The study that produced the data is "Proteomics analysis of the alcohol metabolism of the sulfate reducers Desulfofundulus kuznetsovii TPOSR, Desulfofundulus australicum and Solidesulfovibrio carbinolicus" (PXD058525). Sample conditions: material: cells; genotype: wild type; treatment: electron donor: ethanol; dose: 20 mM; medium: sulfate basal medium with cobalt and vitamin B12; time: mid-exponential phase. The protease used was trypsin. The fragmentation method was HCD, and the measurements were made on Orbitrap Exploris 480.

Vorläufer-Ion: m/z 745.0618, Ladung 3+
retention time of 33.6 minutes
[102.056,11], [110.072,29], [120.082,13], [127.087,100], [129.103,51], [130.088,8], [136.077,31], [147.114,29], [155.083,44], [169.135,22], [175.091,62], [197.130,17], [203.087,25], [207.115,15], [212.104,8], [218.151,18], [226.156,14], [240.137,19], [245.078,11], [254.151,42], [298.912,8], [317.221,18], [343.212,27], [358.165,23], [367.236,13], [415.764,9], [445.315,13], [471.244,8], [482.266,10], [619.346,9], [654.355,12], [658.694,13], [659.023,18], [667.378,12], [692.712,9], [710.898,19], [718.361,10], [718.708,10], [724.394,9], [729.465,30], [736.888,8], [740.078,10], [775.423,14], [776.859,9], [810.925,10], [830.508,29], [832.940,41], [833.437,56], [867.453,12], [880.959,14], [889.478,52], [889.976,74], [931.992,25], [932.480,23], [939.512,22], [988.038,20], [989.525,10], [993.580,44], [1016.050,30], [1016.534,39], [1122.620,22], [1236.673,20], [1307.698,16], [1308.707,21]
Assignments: immonium E = 102.056 | y1-H2O+ = 129.103 | y1-NH3+ = 130.088 | immonium Y = 136.077 | y1+ = 147.114 | a2+ = 175.091 | b2+ = 203.087 | y2+ = 218.151 | int GPV = 254.151 | y3+ = 317.221 | int IDE = 358.165 | int GPVI = 367.236 | y8++ = 415.764 | y4+ = 445.315 | y12++ = 654.355 | y18+++ = 658.694 | y18+++ isotope = 659.023 | y13++ = 710.898 | y7+ = 729.465 | y14++ = 775.423 | y8+ = 830.508 | y15++ = 832.940 | y15++ isotope = 833.437 | y16-NH3++ = 880.959 | y16++ = 889.478 | y16++ isotope = 889.976 | y9+ = 993.580 | y19++ = 1016.050 | y10+ = 1122.620 | y11+ = 1236.673 | y12+ = 1307.698 | y12+ isotope = 1308.707
Rank 1: AMGPVIDELANEYTGQVKVAK 0.99
Modifications: none
Calculated mass: 2232.1460 Da
Matched intensity: 60%
Backbone bonds with an ion: 16 of 20
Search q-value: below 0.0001
Residues whose order the peaks leave open: A1-M2, P4-V5, G15-V17